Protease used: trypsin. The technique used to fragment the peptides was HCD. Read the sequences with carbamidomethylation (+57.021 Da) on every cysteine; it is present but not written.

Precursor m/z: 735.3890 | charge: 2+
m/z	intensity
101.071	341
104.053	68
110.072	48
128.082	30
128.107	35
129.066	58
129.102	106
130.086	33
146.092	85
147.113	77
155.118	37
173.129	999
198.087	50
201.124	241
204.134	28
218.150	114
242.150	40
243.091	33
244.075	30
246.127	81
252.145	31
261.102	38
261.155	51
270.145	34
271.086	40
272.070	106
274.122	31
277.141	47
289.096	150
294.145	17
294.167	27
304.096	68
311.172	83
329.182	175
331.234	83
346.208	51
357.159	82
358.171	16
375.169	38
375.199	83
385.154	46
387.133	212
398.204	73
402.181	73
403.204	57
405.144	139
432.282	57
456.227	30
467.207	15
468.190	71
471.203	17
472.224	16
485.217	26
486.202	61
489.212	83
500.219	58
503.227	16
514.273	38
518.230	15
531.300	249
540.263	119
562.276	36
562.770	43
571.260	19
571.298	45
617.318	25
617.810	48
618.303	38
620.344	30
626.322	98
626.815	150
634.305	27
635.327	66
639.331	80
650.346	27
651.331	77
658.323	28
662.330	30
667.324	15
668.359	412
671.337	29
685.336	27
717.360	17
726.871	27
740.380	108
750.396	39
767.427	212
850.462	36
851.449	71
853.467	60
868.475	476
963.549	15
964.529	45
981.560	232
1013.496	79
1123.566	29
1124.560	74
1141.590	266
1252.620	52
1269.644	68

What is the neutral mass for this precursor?
Subtract 1.00728 from the m/z and multiply the result by 2: 1468.763 Da.

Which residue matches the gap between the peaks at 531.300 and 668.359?
For a gap of 137.059, the match is histidine (H), with residue mass 137.059.

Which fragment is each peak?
{"147.113": "y1", "204.134": "y2", "261.155": "y3", "375.199": "y4", "531.300": "y5", "668.359": "y6", "767.427": "y7", "868.475": "y8", "981.560": "y9", "1141.590": "y10", "571.298": "y10²⁺", "1269.644": "y11", "635.327": "y11²⁺", "201.124": "b2", "329.182": "b3", "489.212": "b4", "662.330": "b12²⁺", "129.102": "y1-H2O", "130.086": "y1-NH3", "358.171": "y4-NH3", "514.273": "y5-NH3", "651.331": "y6-NH3", "750.396": "y7-NH3", "850.462": "y8-H2O", "851.449": "y8-NH3", "963.549": "y9-H2O", "964.529": "y9-NH3", "1124.560": "y10-NH3", "1252.620": "y11-NH3", "626.322": "y11-H2O²⁺", "626.815": "y11-NH3²⁺", "311.172": "b3-H2O", "471.203": "b4-H2O", "685.336": "b6-H2O", "173.129": "a2", "726.871": "parent-NH3²⁺", "242.150": "IQ internal", "246.127": "CL-CO internal", "261.102": "QC-CO internal", "274.122": "CL internal", "289.096": "QC internal", "294.167": "HR internal", "357.159": "CLT-H2O internal", "375.169": "CLT internal", "402.181": "IQC internal", "503.227": "QCLT internal", "101.071": "immonium Q", "110.072": "immonium H"}

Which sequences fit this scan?
SIQCLTVHRNGGK [secure, 99%]

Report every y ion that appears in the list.
y1, y2, y3, y4, y5, y6, y7, y8, y9, y10 and y11.